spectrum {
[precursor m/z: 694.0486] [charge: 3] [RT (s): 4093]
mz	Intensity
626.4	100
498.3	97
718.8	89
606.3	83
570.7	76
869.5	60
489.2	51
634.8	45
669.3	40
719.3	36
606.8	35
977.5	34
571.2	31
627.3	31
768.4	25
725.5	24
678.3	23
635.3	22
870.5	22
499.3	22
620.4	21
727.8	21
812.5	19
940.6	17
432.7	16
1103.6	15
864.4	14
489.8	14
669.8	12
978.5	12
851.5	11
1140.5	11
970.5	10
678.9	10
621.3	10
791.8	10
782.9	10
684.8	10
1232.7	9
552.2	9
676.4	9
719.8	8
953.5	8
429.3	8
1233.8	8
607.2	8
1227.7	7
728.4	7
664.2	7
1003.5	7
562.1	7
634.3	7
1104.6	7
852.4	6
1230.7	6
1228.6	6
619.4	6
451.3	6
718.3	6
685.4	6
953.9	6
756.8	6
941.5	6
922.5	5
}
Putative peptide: (tmtpro)-STQQDIYAGSVQPILR, confident
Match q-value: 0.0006; From protein: Kinesin-like protein KIF22 (KIF22, Q14807); Location: 98-113; Order not shown by the fragments: S1-D5, P13-L15
Fragment assignments:
* 498.3 = y4
* 499.3 = y4+i
* 552.2 = y10^2
* 606.3 = b8^2
* 626.4 = y5
* 627.3 = y5+i
* 634.8 = b9^2
* 669.3 = b10-18^2
* 678.3 = b10^2
* 718.8 = b11-18^2
* 725.5 = y6
* 727.8 = b11^2
* 782.9 = b12-18^2
* 791.8 = b12^2
* 812.5 = y7
* 851.5 = y8-18
* 852.4 = y8-18+i
* 864.4 = b5
* 869.5 = y8
* 870.5 = y8+i
* 922.5 = y9-18
* 940.6 = y9
* 941.5 = y9+i
* 953.5 = b15^2
* 977.5 = b6
* 978.5 = b6+i
* 1103.6 = y10
* 1104.6 = y10+i
* 1140.5 = b7

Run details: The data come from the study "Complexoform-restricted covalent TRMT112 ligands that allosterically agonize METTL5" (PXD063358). Derived from Homo sapiens. Experimental condition: strain: Ramos; material: cells; extract: streptavidin enrichment of probe-labelled proteins (protein-directed ABPP); method: TMT multiplex, MS3, Orbitrap; multiplexed conditions: DMSO or competitors FWG-1A, FWG-1B, FWG-2A, FWG-2B (50 µM, 3 h) followed by alkyne probes FWG-3A, FWG-3B, FWG-4A, FWG-4B (10 µM, 1 h); fraction: 07. Digestion: trypsin. Fragmentation | CID. Fragment m/z values are accurate only to about 0.5.